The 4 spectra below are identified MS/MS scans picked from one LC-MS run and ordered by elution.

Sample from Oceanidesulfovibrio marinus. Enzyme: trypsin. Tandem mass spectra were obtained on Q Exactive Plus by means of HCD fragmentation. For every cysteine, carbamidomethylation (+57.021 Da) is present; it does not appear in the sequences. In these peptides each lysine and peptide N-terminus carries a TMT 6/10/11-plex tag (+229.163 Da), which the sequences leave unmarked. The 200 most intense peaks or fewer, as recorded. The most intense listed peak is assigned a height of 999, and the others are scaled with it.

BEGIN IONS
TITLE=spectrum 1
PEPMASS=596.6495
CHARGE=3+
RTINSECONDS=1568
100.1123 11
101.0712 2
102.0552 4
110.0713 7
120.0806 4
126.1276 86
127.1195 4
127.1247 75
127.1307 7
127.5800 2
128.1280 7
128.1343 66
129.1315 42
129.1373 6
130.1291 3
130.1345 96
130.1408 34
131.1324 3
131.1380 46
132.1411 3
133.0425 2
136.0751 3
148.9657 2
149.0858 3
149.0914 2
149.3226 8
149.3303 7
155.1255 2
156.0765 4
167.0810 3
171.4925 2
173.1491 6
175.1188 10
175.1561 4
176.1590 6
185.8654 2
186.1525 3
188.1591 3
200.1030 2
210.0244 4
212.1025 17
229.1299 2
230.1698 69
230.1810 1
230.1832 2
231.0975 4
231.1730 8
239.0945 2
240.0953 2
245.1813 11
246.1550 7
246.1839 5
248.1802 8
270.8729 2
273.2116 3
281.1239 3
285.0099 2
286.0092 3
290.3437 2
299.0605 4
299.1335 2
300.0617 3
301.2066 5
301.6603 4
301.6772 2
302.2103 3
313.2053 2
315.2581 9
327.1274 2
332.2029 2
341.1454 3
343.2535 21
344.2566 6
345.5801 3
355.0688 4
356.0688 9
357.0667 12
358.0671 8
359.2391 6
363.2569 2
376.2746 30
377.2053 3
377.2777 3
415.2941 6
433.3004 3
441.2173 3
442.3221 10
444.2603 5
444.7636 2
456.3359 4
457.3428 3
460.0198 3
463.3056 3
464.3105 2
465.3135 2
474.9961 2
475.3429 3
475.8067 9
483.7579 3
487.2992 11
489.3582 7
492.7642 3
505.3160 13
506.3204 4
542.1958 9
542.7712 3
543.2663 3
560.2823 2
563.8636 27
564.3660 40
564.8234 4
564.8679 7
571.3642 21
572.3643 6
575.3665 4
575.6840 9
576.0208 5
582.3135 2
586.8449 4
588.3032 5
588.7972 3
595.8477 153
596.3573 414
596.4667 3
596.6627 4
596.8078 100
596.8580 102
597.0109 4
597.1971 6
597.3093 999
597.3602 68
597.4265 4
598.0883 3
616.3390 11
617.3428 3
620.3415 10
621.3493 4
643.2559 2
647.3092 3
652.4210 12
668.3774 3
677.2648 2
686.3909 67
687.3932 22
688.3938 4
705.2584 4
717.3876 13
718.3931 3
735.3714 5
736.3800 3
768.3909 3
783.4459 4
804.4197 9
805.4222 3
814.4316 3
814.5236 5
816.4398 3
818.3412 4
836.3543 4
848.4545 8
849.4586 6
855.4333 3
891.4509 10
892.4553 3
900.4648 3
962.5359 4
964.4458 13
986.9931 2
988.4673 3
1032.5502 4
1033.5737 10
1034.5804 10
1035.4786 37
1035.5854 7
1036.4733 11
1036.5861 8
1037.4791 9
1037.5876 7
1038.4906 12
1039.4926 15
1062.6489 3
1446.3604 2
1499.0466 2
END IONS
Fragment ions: 175.1188 y1 +R, 246.1550 y2 +A, 359.2391 y3 +I, 487.2992 y4 +Q, 616.3390 y5 +E, 717.3876 y6 +T, 804.4197 y7 +S, 891.4509 y8 +S, 343.2535 b1 +L, 442.3221 b2 +V, 571.3642 b3 +E, 686.3909 b4 +D, 783.4459 b5 +P, 229.1299 y2-NH3, 988.4673 y9-NH3, 542.7712 y10-H2O(2+), 543.2663 y10-NH3(2+), 668.3774 b4-H2O, 315.2581 a1, 281.1239 int PNS-H2O, 299.1335 int PNS, 327.1274 int DPN, 101.0712 imm Q, 102.0552 imm E, 230.1698 tag ion, 126.1276 reporter ion, 127.1195 reporter ion, 127.1247 reporter ion, 127.1307 reporter ion, 128.1280 reporter ion, 128.1343 reporter ion, 129.1315 reporter ion, 129.1373 reporter ion, 130.1291 reporter ion, 130.1345 reporter ion, 130.1408 reporter ion, 131.1324 reporter ion, 131.1380 reporter ion, 132.1411 reporter ion isotope, 344.2566 b1 isotope, 572.3643 b3 isotope, 617.3428 y5 isotope, 687.3932 b4 isotope, 688.3938 b4 2nd isotope, 718.3931 y6 isotope, 805.4222 y7 isotope, 892.4553 y8 isotope
ID: LVEDPNSSTEQIAR, near certain
Theoretical neutral mass: 1786.9264 Da | Intensity explained: 24% | Cleavages seen: 13 of 13 | Protein: HDOD domain-containing protein (DQK91_12925, A0A6P1ZIU6) | Location: 31-44 | Species: Oceanidesulfovibrio marinus | Observed mass: 1786.927 Da

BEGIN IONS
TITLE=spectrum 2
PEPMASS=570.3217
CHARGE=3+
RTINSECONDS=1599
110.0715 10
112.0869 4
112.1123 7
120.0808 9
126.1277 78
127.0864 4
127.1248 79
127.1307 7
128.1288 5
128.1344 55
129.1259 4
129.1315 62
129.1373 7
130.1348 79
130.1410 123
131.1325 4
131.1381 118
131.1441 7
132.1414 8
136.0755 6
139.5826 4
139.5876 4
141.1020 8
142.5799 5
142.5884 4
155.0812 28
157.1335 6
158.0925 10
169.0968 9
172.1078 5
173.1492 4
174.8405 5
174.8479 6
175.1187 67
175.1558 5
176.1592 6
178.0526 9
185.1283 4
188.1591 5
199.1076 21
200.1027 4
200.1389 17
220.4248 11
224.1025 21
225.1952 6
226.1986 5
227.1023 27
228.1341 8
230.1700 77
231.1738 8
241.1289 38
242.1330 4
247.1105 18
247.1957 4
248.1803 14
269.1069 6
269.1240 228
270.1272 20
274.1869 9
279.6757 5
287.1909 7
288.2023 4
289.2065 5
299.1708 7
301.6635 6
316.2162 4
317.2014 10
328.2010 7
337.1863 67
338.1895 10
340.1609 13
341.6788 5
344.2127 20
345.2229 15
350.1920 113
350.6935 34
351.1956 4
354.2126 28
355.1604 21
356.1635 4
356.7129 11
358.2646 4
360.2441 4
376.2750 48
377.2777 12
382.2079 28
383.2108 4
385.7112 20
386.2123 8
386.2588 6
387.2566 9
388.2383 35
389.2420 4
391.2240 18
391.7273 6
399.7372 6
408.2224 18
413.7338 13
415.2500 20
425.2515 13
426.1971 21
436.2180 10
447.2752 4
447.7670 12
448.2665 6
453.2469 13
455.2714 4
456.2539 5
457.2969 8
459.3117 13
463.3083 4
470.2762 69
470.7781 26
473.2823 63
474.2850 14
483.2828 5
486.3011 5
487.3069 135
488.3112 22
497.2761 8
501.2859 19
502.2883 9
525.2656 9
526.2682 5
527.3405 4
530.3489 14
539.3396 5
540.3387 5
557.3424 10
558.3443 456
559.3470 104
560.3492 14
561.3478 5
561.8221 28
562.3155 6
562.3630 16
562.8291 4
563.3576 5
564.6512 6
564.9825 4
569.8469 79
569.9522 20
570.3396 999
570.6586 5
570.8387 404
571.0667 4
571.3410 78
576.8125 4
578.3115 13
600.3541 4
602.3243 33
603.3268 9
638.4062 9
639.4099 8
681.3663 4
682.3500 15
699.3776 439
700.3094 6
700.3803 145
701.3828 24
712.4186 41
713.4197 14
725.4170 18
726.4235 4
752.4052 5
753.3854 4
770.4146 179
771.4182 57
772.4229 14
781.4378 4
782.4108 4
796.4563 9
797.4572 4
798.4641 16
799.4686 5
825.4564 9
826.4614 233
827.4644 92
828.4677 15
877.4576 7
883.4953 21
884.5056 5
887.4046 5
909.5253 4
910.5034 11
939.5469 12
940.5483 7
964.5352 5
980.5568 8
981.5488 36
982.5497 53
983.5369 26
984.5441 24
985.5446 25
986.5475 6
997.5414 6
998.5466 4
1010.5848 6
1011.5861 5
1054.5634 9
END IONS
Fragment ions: 175.1187 y1 +R, 274.1869 y2 +V, 345.2229 y3 +A, 473.2823 y4 +Q, 602.3243 y5 +E, 301.6635 y5(2+), 699.3776 y6 +P, 350.1920 y6(2+), 770.4146 y7 +A, 385.7112 y7(2+), 883.4953 y8 +I, 997.5414 y9 +N, 1054.5634 y10 +G, 408.2224 y12(3+) +AP, 317.2014 b1 +S, 388.2383 b2 +A, 487.3069 b3 +V, 558.3443 b4 +A, 712.4186 b6 +PG, 826.4614 b7 +N, 939.5469 b8 +I, 1010.5848 b9 +A, 158.0925 y1-NH3, 328.2010 y3-NH3, 455.2714 y4-H2O, 456.2539 y4-NH3, 681.3663 y6-H2O, 682.3500 y6-NH3, 341.6788 y6-NH3(2+), 752.4052 y7-H2O, 753.3854 y7-NH3, 289.2065 a1, 360.2441 a2, 459.3117 a3, 530.3489 a4, 798.4641 a7, 564.6512 parent-NH3(3+), 127.0864 int PG-CO, 141.1020 int AP-CO, 155.0812 int PG, 157.1335 int IA-CO, 169.0968 int AP, 172.1078 int QA-CO, 185.1283 int IA, 199.1076 int PE-CO, 200.1027 int QA, 200.1389 int NI-CO, 227.1023 int PE, 228.1341 int NI, 269.1240 int PGN, 299.1708 int NIA, 340.1609 int APGN, 355.1604 int PEQ, 382.2079 int PGNI, 426.1971 int APEQ, 453.2469 int PGNIA, 525.2656 int PEQAV, 112.0869 imm R-NH3, 230.1700 tag ion, 126.1277 reporter ion, 127.1248 reporter ion, 127.1307 reporter ion, 128.1288 reporter ion, 128.1344 reporter ion, 129.1259 reporter ion, 129.1315 reporter ion, 129.1373 reporter ion, 130.1348 reporter ion, 130.1410 reporter ion, 131.1325 reporter ion, 131.1381 reporter ion, 131.1441 reporter ion, 132.1414 reporter ion isotope, 231.1738 tag ion isotope, 270.1272 int PGN isotope, 350.6935 y6(2+) isotope, 351.1956 y6(2+) 2nd isotope, 356.1635 int PEQ isotope, 383.2108 int PGNI isotope, 386.2123 y7(2+) isotope, 389.2420 b2 isotope, 474.2850 y4 isotope, 488.3112 b3 isotope, 526.2682 int PEQAV isotope, 559.3470 b4 isotope, 560.3492 b4 2nd isotope, 561.3478 b4 3rd isotope, 564.9825 parent-NH3(3+) isotope, 603.3268 y5 isotope, 700.3803 y6 isotope, 701.3828 y6 2nd isotope, 713.4197 b6 isotope, 771.4182 y7 isotope, 772.4229 y7 2nd isotope, 799.4686 a7 isotope, 827.4644 b7 isotope, 828.4677 b7 2nd isotope, 884.5056 y8 isotope, 940.5483 b8 isotope, 998.5466 y9 isotope, 1011.5861 b9 isotope
ID: SAVAPGNIAPEQAVR, near certain
Theoretical neutral mass: 1707.9471 Da | Intensity explained: 59% | Cleavages seen: 14 of 14 | Observed mass: 1707.943 Da

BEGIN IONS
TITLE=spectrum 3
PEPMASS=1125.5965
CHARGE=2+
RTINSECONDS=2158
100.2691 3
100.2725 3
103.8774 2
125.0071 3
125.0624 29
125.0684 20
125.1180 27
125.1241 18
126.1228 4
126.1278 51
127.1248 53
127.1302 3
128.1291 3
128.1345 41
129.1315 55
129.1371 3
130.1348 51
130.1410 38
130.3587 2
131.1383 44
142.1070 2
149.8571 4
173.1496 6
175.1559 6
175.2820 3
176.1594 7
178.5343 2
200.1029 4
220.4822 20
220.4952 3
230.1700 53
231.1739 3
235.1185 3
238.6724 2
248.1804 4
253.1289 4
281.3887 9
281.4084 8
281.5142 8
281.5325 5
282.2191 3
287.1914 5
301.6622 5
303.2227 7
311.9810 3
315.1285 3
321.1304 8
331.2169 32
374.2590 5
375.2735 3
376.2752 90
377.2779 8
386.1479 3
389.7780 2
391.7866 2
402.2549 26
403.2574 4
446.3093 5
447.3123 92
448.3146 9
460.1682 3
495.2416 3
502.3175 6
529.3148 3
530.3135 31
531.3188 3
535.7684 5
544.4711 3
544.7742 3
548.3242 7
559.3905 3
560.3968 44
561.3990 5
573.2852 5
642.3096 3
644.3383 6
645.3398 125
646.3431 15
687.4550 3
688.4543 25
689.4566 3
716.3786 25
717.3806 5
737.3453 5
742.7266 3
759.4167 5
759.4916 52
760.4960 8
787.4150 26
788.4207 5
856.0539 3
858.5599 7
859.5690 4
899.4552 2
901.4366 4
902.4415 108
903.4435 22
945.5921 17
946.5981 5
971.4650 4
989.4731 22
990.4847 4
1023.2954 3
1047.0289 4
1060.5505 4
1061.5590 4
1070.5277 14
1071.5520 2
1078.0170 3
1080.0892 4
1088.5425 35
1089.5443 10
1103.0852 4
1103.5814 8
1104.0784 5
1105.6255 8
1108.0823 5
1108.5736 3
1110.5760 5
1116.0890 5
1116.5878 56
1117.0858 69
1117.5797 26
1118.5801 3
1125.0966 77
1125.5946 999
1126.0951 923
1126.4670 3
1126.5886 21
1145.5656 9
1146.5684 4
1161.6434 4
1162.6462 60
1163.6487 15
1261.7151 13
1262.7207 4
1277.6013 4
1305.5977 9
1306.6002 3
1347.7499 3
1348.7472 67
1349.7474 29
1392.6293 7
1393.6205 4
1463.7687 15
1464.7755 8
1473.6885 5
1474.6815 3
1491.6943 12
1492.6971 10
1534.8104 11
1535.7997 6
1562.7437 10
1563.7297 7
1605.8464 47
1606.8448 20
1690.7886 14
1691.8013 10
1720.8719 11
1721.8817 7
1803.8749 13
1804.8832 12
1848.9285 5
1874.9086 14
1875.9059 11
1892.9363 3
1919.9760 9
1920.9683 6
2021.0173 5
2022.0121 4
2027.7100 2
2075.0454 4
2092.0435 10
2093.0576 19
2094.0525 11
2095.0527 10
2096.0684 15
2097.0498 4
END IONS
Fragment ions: 376.2752 y1 +K, 447.3123 y2 +A, 560.3968 y3 +I, 688.4543 y4 +Q, 759.4916 y5 +A, 858.5599 y6 +V, 945.5921 y7 +S, 1105.6255 y8 +C, 1162.6462 y9 +G, 1261.7151 y10 +V, 1348.7472 y11 +S, 1463.7687 y12 +D, 1534.8104 y13 +A, 1605.8464 y14 +A, 1720.8719 y15 +D, 1848.9285 y16 +Q, 1919.9760 y17 +A, 331.2169 b1 +T, 402.2549 b2 +A, 530.3135 b3 +Q, 645.3398 b4 +D, 716.3786 b5 +A, 787.4150 b6 +A, 902.4415 b7 +D, 989.4731 b8 +S, 1088.5425 b9 +V, 1145.5656 b10 +G, 1305.5977 b11 +C, 1392.6293 b12 +S, 1491.6943 b13 +V, 1562.7437 b14 +A, 1690.7886 b15 +Q, 1803.8749 b16 +I, 1874.9086 b17 +A, 971.4650 b8-H2O, 1070.5277 b9-H2O, 1473.6885 b13-H2O, 303.2227 a1, 374.2590 a2, 502.3175 a3, 759.4167 a6, 1060.5505 a9, 1277.6013 a11, 1116.5878 parent-H2O(2+), 1125.5946 parent(2+), 200.1029 int AQ, 315.1285 int AQD, 230.1700 tag ion, 126.1228 reporter ion, 126.1278 reporter ion, 127.1248 reporter ion, 127.1302 reporter ion, 128.1291 reporter ion, 128.1345 reporter ion, 129.1315 reporter ion, 129.1371 reporter ion, 130.1348 reporter ion, 130.1410 reporter ion, 131.1383 reporter ion, 231.1739 tag ion isotope, 377.2779 y1 isotope, 403.2574 b2 isotope, 448.3146 y2 isotope, 531.3188 b3 isotope, 561.3990 y3 isotope, 646.3431 b4 isotope, 689.4566 y4 isotope, 717.3806 b5 isotope, 760.4960 y5 isotope, 788.4207 b6 isotope, 859.5690 y6 isotope, 903.4435 b7 isotope, 946.5981 y7 isotope, 990.4847 b8 isotope, 1061.5590 a9 isotope, 1089.5443 b9 isotope, 1117.0858 parent-H2O(2+) isotope, 1117.5797 parent-H2O(2+) 2nd isotope, 1126.0951 parent(2+) isotope, 1126.5886 parent(2+) 2nd isotope, 1146.5684 b10 isotope, 1163.6487 y9 isotope, 1262.7207 y10 isotope, 1306.6002 b11 isotope, 1349.7474 y11 isotope, 1393.6205 b12 isotope, 1464.7755 y12 isotope, 1474.6815 b13-H2O isotope, 1492.6971 b13 isotope, 1606.8448 y14 isotope, 1691.8013 b15 isotope, 1721.8817 y15 isotope, 1804.8832 b16 isotope, 1875.9059 b17 isotope, 1920.9683 y17 isotope
ID: TAQDAADSVGCSVAQIAK, near certain
Theoretical neutral mass: 2249.1727 Da | Intensity explained: 88% | Cleavages seen: 17 of 17 | Observed mass: 2249.178 Da

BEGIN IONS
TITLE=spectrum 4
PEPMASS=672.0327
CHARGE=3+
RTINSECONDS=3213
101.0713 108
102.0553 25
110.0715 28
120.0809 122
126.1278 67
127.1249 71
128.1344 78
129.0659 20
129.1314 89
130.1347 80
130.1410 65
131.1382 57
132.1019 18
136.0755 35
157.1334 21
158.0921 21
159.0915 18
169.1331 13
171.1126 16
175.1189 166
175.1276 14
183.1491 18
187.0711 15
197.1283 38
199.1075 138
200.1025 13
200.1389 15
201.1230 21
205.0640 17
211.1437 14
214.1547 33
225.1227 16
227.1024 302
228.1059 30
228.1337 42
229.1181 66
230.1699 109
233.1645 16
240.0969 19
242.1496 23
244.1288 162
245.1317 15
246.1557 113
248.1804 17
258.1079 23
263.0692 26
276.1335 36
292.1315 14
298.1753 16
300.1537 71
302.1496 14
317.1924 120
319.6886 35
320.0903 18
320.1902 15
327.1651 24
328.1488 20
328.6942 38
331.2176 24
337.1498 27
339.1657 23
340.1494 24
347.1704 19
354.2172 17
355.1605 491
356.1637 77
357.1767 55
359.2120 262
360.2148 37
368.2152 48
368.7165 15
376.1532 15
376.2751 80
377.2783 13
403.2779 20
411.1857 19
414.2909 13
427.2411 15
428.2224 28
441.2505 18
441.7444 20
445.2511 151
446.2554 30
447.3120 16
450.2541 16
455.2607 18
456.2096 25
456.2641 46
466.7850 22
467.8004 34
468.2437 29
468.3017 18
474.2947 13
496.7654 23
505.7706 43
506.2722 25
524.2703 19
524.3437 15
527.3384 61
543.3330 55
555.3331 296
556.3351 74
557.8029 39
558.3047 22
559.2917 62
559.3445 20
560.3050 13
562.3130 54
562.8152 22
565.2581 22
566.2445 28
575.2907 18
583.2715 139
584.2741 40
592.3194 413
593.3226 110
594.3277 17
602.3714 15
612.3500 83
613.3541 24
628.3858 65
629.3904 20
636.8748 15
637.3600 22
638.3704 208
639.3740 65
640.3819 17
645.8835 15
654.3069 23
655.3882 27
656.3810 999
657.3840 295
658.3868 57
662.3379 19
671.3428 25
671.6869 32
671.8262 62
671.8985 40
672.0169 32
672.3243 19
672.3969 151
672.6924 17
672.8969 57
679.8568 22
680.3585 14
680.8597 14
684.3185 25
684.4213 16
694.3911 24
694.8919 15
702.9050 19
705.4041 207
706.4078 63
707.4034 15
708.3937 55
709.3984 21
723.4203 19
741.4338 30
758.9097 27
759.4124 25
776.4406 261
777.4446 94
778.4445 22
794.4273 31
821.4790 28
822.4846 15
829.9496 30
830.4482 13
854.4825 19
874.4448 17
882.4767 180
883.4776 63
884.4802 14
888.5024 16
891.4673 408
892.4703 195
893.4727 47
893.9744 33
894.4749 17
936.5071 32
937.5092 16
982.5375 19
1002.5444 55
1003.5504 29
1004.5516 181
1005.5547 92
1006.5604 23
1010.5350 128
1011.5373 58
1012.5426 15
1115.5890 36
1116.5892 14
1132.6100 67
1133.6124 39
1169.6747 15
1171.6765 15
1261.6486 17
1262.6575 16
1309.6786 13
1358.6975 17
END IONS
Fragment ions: 175.1189 y1 +R, 246.1557 y2 +A, 317.1924 y3 +A, 445.2511 y4 +Q, 592.3194 y5 +F, 705.4041 y6 +L, 776.4406 y7 +A, 891.4673 y8 +D, 1004.5516 y9 +L, 1132.6100 y10 +Q, 1261.6486 y11 +E, 1358.6975 y12 +P, 679.8568 y12(2+), 359.2120 b1 +E, 456.2641 b2 +P, 555.3331 b3 +V, 656.3810 b4 +T, 882.4767 b6 +PE, 1010.5350 b7 +Q, 1309.6786 b10 +LDA, 158.0921 y1-NH3, 427.2411 y4-H2O, 428.2224 y4-NH3, 575.2907 y5-NH3, 874.4448 y8-NH3, 1115.5890 y10-NH3, 557.8029 y10-H2O(2+), 638.3704 b4-H2O, 331.2176 a1, 527.3384 a3, 628.3858 a4, 854.4825 a6, 982.5375 a7, 169.1331 int PV-CO, 171.1126 int TP-CO, 187.0711 int DA, 197.1283 int PV, 199.1075 int TP, 200.1025 int QA, 201.1230 int VT, 214.1547 int QL-CO, 227.1024 int PE, 229.1181 int LD, 240.0969 int EQ-H2O, 242.1496 int QL, 258.1079 int EQ, 276.1335 int FQ, 298.1753 int PVT, 300.1537 int LDA, 328.1488 int TPE, 337.1498 int PEQ-H2O, 347.1704 int FQA, 355.1605 int PEQ, 357.1767 int QLD, 456.2096 int TPEQ, 468.2437 int PEQL, 524.2703 int PVTPE, 583.2715 int PEQLD, 654.3069 int PEQLDA, 101.0713 imm Q, 102.0553 imm E, 120.0809 imm F, 230.1699 tag ion, 126.1278 reporter ion, 127.1249 reporter ion, 128.1344 reporter ion, 129.1314 reporter ion, 130.1347 reporter ion, 130.1410 reporter ion, 131.1382 reporter ion, 228.1059 int PE isotope, 356.1637 int PEQ isotope, 360.2148 b1 isotope, 446.2554 y4 isotope, 556.3351 b3 isotope, 558.3047 y10-H2O(2+) isotope, 584.2741 int PEQLD isotope, 593.3226 y5 isotope, 594.3277 y5 2nd isotope, 629.3904 a4 isotope, 639.3740 b4-H2O isotope, 640.3819 b4-H2O 2nd isotope, 657.3840 b4 isotope, 658.3868 b4 2nd isotope, 680.3585 y12(2+) isotope, 680.8597 y12(2+) 2nd isotope, 706.4078 y6 isotope, 777.4446 y7 isotope, 778.4445 y7 2nd isotope, 883.4776 b6 isotope, 884.4802 b6 2nd isotope, 892.4703 y8 isotope, 893.4727 y8 2nd isotope, 894.4749 y8 3rd isotope, 1005.5547 y9 isotope, 1006.5604 y9 2nd isotope, 1011.5373 b7 isotope, 1012.5426 b7 2nd isotope, 1116.5892 y10-NH3 isotope, 1133.6124 y10 isotope, 1262.6575 y11 isotope
ID: EPVTPEQLDALFQAAR, near certain
Theoretical neutral mass: 2013.0734 Da | Intensity explained: 76% | Cleavages seen: 15 of 15 | Protein: Nitroreductase domain-containing protein (DQK91_16410, A0A6P1ZDI9) | Location: 24-39 | Species: Oceanidesulfovibrio marinus | Observed mass: 2013.076 Da